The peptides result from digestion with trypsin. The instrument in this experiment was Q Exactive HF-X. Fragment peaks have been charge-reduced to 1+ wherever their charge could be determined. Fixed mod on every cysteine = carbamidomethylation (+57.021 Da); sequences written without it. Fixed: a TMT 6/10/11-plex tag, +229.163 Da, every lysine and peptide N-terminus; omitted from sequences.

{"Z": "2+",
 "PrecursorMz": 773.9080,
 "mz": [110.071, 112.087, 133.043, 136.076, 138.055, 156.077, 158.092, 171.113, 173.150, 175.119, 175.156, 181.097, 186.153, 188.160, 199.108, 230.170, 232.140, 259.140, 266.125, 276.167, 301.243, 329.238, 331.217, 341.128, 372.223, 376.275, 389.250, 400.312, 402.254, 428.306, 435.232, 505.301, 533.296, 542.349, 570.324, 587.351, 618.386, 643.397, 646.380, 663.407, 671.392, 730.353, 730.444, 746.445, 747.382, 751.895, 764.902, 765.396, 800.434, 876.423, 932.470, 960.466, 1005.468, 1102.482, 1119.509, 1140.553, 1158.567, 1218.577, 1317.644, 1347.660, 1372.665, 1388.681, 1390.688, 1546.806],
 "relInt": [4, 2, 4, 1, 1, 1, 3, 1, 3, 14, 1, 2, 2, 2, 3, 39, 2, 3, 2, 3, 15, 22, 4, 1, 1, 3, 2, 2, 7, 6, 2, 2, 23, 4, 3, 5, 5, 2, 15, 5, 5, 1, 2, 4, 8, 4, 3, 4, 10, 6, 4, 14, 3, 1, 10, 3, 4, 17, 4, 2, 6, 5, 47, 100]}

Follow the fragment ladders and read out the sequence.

Neutral precursor mass: 1545.801 Da, from m/z 773.9080 at charge 2+.

y ladder (C-terminus first), start = water + proton (19.018):
y1 175.119: +156.101 = R
y2 276.167: +101.048 = T
y3 389.250: +113.083 = L/I
y5 587.351: +198.101 = possibly P + T
y6 747.382: +160.031 = C(+57.02)
y7 876.423: +129.041 = E
y8 1005.468: +129.045 = E
y9 1119.509: +114.041 = N
y10 1218.577: +99.068 = V
Remaining mass between the last y ion and MH+: 328.23 = V with the terminal +229.16

Starting from a proton (1.007), the b series reads from the N-terminus:
b1 329.238: +328.231 = V with the terminal +229.16
b2 428.306: +99.068 = V
b3 542.349: +114.043 = N
b4 671.392: +129.043 = E
b5 800.434: +129.042 = E
b6 960.466: +160.032 = C(+57.02)
b8 1158.567: +198.101 = possibly P + T
End of the b ladder to MH+ - H2O: 370.23 = a gap, left open

Result: VVNEEC{198.101}LTR, incomplete where a mass is shown. L is written for L/I.

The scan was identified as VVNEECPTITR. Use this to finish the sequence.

198.101: PT, 198.100 by calculation
Its calculated mass is 1545.802 Da, and the precursor gives 1545.801.

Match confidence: confident
Fragment annotation: 112.087 imm. R-NH3; 133.043 imm. C(cam); 158.092 y_1-NH3; 175.119 y_1; 230.170 intact tag; 259.140 y_2-NH3; 276.167 y_2; 301.243 a_1; 329.238 b_1; 372.223 y_3-NH3; 389.250 y_3; 400.312 a_2; 428.306 b_2; 542.349 b_3; 570.324 y_5-NH3; 587.351 y_5; 643.397 a_4; 671.392 b_4; 730.353 y_6-NH3; 747.382 y_6; 764.902 precursor-H2O^2; 765.396 precursor-NH3^2; 800.434 b_5; 876.423 y_7; 932.470 a_6; 960.466 b_6; 1005.468 y_8; 1102.482 y_9-NH3; 1119.509 y_9; 1140.553 b_8-H2O; 1158.567 b_8; 1218.577 y_10; 1546.806 precursor